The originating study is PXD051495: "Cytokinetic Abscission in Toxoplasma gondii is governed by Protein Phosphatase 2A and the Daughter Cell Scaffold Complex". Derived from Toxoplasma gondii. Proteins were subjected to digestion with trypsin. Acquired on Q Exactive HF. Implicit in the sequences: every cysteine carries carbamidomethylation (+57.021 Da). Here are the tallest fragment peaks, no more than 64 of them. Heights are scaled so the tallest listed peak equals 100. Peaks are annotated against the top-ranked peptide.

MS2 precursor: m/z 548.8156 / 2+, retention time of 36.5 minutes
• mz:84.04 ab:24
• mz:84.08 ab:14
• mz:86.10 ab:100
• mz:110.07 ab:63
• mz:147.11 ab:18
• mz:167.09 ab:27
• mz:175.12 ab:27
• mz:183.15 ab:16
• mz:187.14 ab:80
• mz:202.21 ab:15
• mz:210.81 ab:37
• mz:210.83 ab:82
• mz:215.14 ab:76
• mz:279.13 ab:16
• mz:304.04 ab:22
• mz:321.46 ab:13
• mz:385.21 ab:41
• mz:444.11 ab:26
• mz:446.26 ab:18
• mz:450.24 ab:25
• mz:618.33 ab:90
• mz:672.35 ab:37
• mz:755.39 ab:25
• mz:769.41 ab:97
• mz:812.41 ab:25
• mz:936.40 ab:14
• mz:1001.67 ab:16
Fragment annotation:
147.11,y1
446.26,y4
672.35,y6
769.41,y7
385.21,y7(2+)
215.14,b2
187.14,a2
84.04,E-18 immonium
84.08,K-17 immonium
86.10,L/I immonium
Candidate peptides:
1. TLLPPEEVAK (0.99)
Modifications: none
Precursor mass error: -0.8 ppm
Share of listed intensity explained: 48%
Cleavages seen: 5 of 9
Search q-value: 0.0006
From protein: asparagine synthase (glutamine-hydrolyzing) (TGME49_253430, A0A125YQ68)
Location: 110-119
Taxon: Toxoplasma gondii
Observed mass: 1095.617 Da